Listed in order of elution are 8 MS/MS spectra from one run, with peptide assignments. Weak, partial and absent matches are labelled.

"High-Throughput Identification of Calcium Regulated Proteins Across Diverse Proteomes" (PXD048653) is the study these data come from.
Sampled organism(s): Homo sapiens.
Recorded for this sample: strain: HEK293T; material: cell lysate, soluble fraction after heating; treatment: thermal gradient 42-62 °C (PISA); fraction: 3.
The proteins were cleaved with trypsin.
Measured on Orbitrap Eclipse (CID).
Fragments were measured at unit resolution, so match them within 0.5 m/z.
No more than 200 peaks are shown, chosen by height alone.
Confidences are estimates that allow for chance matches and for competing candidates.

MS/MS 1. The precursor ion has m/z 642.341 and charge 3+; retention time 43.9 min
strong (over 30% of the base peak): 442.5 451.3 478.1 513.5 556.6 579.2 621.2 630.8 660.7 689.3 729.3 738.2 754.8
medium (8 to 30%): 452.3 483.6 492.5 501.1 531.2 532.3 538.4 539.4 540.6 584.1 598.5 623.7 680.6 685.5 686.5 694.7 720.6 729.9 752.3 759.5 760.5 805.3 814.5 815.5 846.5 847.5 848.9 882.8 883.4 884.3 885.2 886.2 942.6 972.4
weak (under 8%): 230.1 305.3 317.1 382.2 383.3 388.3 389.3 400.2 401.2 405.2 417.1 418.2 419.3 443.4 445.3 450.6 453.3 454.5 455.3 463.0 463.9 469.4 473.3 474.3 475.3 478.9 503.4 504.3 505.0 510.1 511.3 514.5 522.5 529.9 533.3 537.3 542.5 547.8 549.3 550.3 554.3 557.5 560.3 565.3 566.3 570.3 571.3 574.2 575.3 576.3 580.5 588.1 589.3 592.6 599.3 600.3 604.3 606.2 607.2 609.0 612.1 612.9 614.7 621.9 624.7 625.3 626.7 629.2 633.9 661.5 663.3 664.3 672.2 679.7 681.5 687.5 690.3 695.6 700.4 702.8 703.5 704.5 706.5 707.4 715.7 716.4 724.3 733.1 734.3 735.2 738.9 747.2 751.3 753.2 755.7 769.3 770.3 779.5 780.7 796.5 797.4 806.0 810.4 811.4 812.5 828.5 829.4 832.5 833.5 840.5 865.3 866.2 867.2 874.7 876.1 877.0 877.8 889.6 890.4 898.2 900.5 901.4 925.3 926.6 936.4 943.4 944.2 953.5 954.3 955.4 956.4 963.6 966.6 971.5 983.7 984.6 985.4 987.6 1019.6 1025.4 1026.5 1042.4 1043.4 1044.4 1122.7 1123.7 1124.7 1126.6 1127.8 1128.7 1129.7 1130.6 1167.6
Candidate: DNSTMGYMAAK(tmtpro)K(tmtpro)
Match confidence: 0.99
Matched peaks: 230.1 b2; 442.5 y2^2+; 451.3 y1; 452.3 y1 isotope; 478.1 y3^2+; 513.5 y4^2+; 531.2 b5-18 or y9-18^3+; 549.3 b5; 550.3 b5 isotope; 579.2 y5^2+; 606.2 b6; 660.7 y6^2+; 689.3 y7^2+; 738.2 b11^2+; 754.8 y8^2+; 769.3 b7; 770.3 b7 isotope; 805.3 y9^2+; 848.9 y10^2+; 883.4 y2; 1042.4 b10

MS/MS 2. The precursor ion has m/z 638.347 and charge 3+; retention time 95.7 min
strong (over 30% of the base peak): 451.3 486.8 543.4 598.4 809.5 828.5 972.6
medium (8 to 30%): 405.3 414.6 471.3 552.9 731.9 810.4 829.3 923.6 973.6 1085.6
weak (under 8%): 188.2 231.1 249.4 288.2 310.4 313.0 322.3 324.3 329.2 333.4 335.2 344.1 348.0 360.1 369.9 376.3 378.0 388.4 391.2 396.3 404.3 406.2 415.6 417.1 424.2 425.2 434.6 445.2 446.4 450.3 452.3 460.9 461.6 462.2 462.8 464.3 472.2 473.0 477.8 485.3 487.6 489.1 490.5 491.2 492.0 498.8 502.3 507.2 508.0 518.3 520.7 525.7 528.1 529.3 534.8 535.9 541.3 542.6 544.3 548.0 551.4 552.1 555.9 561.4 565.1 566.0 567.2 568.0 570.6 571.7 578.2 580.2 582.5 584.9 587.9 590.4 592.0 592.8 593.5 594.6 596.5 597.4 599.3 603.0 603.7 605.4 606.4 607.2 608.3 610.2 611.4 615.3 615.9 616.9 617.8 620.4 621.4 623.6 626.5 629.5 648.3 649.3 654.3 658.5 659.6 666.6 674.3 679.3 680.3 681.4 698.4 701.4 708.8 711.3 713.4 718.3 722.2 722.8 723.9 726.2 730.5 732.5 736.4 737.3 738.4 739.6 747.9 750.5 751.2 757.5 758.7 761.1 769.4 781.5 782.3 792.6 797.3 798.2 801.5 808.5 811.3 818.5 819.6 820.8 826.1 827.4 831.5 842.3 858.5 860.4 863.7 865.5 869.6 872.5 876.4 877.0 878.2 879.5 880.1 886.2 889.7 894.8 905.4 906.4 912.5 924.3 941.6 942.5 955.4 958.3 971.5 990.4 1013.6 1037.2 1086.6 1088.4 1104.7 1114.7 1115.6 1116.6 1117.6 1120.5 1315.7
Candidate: (tmtpro)-VNYGAYIN(deam)DFK(tmtpro)
Match confidence: 0.99
Matched peaks: 405.3 b5^2+; 414.6 y4^2+; 451.3 y1; 452.3 y1 isotope; 471.3 y5^2+; 486.8 b6^2+; 518.3 b2; 543.4 b7^2+; 552.9 y6^2+; 598.4 y2; 599.3 y2 isotope; 658.5 b9^2+; 681.4 b3; 698.4 y9^2+; 713.4 y3; 722.8 b10-18^2+; 731.9 b10^2+; 738.4 b4; 739.6 b4 isotope; 809.5 b5; 828.5 y4; 829.3 y4 isotope; 923.6 y5-18; 941.6 y5; 942.5 y5 isotope; 972.6 b6; 973.6 b6 isotope; 1085.6 b7

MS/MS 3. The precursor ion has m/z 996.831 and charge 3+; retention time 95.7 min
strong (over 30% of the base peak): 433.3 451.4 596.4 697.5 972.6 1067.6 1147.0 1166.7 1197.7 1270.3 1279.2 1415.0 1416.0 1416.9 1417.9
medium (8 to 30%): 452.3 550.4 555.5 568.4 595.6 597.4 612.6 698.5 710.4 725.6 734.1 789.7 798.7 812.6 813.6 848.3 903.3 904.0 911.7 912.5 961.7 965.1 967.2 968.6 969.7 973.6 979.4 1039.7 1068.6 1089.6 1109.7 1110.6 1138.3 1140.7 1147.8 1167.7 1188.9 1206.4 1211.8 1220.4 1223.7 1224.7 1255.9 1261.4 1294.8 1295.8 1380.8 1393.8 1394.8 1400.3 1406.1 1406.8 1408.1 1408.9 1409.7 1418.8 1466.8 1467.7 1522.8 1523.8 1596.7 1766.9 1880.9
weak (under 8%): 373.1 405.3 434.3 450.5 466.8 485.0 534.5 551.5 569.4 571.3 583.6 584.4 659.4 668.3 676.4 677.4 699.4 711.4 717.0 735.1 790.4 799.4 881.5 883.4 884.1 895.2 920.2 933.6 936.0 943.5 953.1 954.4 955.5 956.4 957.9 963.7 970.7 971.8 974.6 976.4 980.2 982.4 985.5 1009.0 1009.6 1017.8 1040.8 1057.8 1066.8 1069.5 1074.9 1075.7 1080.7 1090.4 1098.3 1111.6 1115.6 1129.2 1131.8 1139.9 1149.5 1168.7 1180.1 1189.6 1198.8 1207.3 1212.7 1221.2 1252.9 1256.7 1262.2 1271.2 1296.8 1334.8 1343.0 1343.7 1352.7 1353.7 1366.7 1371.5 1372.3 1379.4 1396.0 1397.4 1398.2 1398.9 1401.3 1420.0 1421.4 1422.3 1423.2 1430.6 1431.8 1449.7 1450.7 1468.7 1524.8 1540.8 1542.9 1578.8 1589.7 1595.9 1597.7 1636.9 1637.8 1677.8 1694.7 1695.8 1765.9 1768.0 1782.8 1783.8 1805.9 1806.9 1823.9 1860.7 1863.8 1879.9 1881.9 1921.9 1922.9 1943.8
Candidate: (tmtpro)-QYPW(diox)GVVQVENENHC(cam)DFVK(tmtpro)
Match confidence: 0.85
Alternatives: other - 0.15
Matched peaks: 405.3 a1; 433.3 b1; 451.4 y1; 452.3 y1 isotope; 550.4 y2; 551.5 y2 isotope; 555.5 y6^2+; 568.4 a2; 596.4 b2; 597.4 b2 isotope; 612.6 y7^2+; 697.5 y3; 698.5 y3 isotope; 734.1 y9^2+; 798.7 y10^2+ or y17^3+; 812.6 y4; 813.6 y4 isotope; 848.3 y11^2+; 961.7 y13^2+; 968.6 b5; 969.7 b5 isotope; 972.6 y5; 973.6 y5 isotope; 1039.7 y15^2+; 1067.6 b6; 1068.6 b6 isotope; 1109.7 y6; 1110.6 y6 isotope; 1147.0 b16^2+; 1166.7 b7; 1167.7 b7 isotope; 1220.4 b17^2+; 1223.7 y7; 1224.7 y7 isotope; 1294.8 b8; 1295.8 b8 isotope; 1352.7 y8; 1353.7 y8 isotope; 1393.8 b9; 1394.8 b9 isotope; 1466.8 y9; 1467.7 y9 isotope; 1522.8 b10; 1595.9 y10; 1636.9 b11; 1765.9 b12; 1879.9 b13

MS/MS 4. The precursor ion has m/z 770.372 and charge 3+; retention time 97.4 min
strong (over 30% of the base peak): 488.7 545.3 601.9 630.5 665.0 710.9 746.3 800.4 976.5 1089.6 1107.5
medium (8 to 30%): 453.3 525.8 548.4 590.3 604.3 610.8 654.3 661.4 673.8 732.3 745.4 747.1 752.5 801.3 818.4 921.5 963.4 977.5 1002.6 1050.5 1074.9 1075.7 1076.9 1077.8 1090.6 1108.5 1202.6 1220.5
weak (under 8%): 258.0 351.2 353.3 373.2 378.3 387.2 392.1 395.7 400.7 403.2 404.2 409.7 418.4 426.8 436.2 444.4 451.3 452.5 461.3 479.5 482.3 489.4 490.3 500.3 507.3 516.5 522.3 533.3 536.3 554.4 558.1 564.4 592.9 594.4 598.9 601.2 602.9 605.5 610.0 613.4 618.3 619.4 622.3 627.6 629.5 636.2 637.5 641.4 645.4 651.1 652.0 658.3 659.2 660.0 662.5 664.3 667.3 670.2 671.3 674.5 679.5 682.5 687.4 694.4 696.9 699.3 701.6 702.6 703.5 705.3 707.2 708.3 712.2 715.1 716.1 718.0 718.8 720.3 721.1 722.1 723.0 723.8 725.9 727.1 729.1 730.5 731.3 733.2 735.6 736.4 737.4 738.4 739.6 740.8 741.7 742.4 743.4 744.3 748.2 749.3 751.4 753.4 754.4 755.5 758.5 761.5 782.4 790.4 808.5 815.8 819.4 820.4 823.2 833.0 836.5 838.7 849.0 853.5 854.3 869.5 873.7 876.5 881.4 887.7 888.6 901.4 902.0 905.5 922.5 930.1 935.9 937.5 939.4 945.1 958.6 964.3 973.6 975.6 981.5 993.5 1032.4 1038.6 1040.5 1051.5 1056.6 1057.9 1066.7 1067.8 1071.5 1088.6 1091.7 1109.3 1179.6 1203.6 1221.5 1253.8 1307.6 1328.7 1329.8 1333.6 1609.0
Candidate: (tmtpro)-LDQEDALLGSYPVDD(-h2o)GC(cam)R
Match confidence: 0.45
Alternatives: (tmtpro)-LDQEDALLGS(-h2o)YPVDDGC(cam)R - 0.25; (tmtpro)-LDQEDALLGSYPVD(-h2o)DGC(cam)R - 0.15; other - 0.15
Matched peaks for the leading candidate: 392.1 y3; 418.4 b1; 453.3 b5^2+; 488.7 b6^2+; 525.8 y9^2+; 533.3 b2; 545.3 b7^2+ or y10-18^2+; 601.9 y11-18^2+ or b8^2+; 604.3 y5; 610.8 y11^2+; 630.5 b9^2+; 661.4 b3; 662.5 b3 isotope; 665.0 b10-18^2+; 673.8 b10^2+; 746.3 b11-18^2+; 782.4 y7-18; 790.4 b4; 800.4 y7; 801.3 y7 isotope; 905.5 b5; 963.4 y8; 964.3 y8 isotope; 976.5 b6; 977.5 b6 isotope; 1050.5 y9; 1051.5 y9 isotope; 1089.6 b7; 1090.6 b7 isotope; 1107.5 y10; 1108.5 y10 isotope; 1202.6 b8; 1203.6 b8 isotope; 1220.5 y11; 1221.5 y11 isotope; 1333.6 y12

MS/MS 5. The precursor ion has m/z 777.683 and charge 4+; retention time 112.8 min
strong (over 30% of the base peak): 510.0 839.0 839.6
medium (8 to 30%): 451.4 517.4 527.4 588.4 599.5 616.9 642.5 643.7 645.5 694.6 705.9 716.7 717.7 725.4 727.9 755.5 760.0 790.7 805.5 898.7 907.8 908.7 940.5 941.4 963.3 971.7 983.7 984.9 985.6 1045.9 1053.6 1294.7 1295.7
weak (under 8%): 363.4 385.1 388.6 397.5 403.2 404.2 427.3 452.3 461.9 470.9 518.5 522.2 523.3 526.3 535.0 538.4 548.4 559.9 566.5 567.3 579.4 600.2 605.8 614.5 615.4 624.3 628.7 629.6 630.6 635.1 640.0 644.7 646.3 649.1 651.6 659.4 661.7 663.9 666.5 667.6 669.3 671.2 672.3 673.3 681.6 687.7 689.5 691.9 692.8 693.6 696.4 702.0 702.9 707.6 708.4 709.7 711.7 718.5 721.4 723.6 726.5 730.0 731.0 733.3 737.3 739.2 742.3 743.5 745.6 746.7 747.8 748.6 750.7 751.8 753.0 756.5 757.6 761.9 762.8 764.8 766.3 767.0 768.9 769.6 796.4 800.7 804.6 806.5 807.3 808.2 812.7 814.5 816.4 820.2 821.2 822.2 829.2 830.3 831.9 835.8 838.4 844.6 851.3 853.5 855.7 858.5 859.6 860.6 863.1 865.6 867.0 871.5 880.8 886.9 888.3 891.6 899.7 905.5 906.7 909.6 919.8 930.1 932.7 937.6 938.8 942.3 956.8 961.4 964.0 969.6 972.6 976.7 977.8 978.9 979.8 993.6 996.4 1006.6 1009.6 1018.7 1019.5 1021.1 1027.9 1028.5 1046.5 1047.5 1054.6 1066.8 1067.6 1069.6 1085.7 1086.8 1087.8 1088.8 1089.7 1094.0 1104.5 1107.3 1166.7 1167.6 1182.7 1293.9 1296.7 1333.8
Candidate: unknown

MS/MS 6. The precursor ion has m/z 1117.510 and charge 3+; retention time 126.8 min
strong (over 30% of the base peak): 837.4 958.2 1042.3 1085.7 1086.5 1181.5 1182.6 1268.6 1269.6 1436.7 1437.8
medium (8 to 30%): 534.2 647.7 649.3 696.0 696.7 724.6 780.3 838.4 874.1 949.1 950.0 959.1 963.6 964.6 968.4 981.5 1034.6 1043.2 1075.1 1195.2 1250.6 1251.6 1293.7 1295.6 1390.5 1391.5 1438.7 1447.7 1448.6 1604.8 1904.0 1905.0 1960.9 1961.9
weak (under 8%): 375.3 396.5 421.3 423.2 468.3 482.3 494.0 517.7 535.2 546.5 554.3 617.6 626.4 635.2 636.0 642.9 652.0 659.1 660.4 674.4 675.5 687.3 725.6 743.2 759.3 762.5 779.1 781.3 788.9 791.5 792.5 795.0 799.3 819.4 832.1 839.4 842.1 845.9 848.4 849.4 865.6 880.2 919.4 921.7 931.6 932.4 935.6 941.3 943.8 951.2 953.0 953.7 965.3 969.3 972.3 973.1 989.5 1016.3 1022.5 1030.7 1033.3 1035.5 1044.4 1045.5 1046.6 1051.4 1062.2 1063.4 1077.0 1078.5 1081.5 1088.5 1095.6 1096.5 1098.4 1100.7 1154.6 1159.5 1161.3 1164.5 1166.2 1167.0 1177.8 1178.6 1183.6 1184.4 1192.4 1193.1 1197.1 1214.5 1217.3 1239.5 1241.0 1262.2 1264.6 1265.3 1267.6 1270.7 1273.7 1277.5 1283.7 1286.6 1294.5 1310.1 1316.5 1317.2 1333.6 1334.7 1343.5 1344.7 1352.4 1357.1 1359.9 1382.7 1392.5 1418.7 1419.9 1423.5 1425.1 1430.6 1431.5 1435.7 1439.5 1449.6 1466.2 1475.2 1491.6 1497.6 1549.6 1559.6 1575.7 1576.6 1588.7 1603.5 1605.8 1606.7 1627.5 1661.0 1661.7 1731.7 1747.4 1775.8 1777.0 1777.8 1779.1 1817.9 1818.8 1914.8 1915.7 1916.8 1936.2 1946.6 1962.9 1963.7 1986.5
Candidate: (tmtpro)-GAINMGDAFSPAPAGNQGPPPMMGMN(deam)MNNR
Match confidence: 0.90
Alternatives: (tmtpro)-GAINMGDAFSPAPAGNQGPPPMMGMNMNN(deam)R - 0.05
Matched peaks for the leading candidate: 534.2 y4; 535.2 y4 isotope; 649.3 y5; 660.4 b4; 696.0 y12^2+; 724.6 y13^2+; 780.3 y6; 781.3 y6 isotope; 791.5 b5; 837.4 y7; 838.4 y7 isotope; 848.4 b6; 849.4 b6 isotope; 874.1 y16^2+; 958.2 y18^2+; 963.6 b7; 964.6 b7 isotope; 968.4 y8; 969.3 y8 isotope; 1034.6 b8; 1035.5 b8 isotope; 1042.3 y20^2+; 1081.5 y9-18; 1085.7 y21^2+; 1181.5 b9; 1182.6 b9 isotope; 1250.6 b10-18; 1268.6 b10; 1269.6 b10 isotope; 1293.7 y11; 1390.5 y12; 1430.6 y13-17; 1431.5 y13-17 isotope; 1436.7 b12; 1437.8 b12 isotope; 1447.7 y13; 1448.6 y13 isotope; 1604.8 b14; 1605.8 b14 isotope; 1775.8 b16; 1777.0 b16 isotope; 1904.0 b17; 1905.0 b17 isotope; 1914.8 y18; 1915.7 y18 isotope; 1960.9 b18; 1961.9 b18 isotope

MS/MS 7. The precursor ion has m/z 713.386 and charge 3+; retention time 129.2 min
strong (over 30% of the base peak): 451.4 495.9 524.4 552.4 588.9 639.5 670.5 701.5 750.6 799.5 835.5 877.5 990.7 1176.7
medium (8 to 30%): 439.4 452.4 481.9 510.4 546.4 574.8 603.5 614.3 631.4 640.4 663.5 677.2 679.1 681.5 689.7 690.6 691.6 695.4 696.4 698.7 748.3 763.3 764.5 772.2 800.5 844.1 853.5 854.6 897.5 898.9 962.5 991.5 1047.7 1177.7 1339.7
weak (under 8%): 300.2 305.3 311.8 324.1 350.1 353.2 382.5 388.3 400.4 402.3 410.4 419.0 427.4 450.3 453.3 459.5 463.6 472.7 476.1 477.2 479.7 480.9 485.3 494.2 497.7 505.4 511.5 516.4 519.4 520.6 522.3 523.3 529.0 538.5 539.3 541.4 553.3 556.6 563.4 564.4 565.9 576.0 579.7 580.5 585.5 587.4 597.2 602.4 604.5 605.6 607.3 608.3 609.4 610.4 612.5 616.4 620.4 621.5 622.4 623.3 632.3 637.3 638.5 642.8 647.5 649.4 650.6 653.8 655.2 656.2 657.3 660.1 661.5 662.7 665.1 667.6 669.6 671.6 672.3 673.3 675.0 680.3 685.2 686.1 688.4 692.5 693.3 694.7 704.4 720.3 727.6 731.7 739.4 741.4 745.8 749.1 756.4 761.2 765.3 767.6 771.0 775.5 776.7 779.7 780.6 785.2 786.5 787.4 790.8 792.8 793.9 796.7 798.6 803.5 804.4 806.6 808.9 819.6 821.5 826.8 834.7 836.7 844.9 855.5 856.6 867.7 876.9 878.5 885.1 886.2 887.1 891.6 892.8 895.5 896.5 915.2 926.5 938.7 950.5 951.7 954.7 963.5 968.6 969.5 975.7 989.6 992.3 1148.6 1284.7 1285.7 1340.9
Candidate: (tmtpro)-GALW(diox)ILGEYC(cam)STK(tmtpro)
Match confidence: 0.90
Matched peaks: 439.4 b5^2+; 451.4 y1; 452.4 y1 isotope; 481.9 y5^2+; 495.9 b6^2+; 524.4 b7^2+; 546.4 b3 or y6^2+; 552.4 y2; 553.3 y2 isotope; 574.8 y7^2+; 588.9 b8^2+; 631.4 y8^2+; 639.5 y3; 640.4 y3 isotope; 670.5 b9^2+; 679.1 y9-18^2+; 750.6 b10^2+; 764.5 b4; 765.3 b4 isotope; 799.5 y4; 800.5 y4 isotope; 835.5 b12-18^2+; 853.5 y11^2+; 877.5 b5; 878.5 b5 isotope; 962.5 y5; 963.5 y5 isotope; 990.7 b6; 991.5 b6 isotope; 1047.7 b7; 1148.6 y7; 1176.7 b8; 1177.7 b8 isotope; 1339.7 b9; 1340.9 b9 isotope

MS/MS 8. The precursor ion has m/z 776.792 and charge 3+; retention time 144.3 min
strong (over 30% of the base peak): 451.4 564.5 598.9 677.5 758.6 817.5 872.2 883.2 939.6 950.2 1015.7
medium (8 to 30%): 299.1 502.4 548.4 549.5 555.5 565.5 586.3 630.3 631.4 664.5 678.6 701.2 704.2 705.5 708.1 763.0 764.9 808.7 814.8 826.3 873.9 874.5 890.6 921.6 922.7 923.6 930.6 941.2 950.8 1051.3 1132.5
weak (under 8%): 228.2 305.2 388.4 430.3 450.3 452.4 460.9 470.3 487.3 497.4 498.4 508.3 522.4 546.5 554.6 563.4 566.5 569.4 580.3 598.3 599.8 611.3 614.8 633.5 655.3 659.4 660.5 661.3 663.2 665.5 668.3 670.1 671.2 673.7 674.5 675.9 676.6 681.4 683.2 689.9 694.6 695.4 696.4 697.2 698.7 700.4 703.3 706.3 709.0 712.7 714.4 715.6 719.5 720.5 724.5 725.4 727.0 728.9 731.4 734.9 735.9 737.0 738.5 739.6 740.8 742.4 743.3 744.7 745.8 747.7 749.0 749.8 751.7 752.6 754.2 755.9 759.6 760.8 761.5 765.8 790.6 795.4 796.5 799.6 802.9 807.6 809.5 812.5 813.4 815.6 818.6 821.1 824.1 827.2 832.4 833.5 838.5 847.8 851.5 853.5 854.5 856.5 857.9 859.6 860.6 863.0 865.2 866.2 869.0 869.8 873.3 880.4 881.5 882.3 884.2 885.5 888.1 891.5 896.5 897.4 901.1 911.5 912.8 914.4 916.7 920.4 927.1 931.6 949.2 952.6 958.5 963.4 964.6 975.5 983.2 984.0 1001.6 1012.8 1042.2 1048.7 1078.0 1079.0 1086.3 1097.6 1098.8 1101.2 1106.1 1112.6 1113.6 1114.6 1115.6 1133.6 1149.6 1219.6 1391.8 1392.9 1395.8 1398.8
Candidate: NLAMGVNLTSMSK(tmtpro)ILK(tmtpro)
Match confidence: 0.99
Matched peaks: 228.2 b2; 299.1 b3; 430.3 b4; 451.4 y1; 452.4 y1 isotope; 487.3 b5; 555.5 y4^2+; 564.5 y2; 565.5 y2 isotope; 586.3 b6; 598.9 y5^2+; 664.5 y6^2+; 677.5 y3; 678.6 y3 isotope; 700.4 b7; 701.2 y14^3+; 708.1 y7^2+; 758.6 y8^2+; 813.4 b8; 814.8 y9^2+; 817.5 b13-18^2+; 826.3 b13^2+; 872.2 y10^2+; 873.9 b14-18^2+; 883.2 b14^2+; 914.4 b9; 921.6 y11^2+; 930.6 b15-18^2+; 939.6 b15^2+; 941.2 y12-18^2+; 950.2 y12^2+; 1001.6 b10; 1015.7 y13^2+; 1051.3 y14^2+; 1132.5 b11; 1133.6 b11 isotope; 1219.6 b12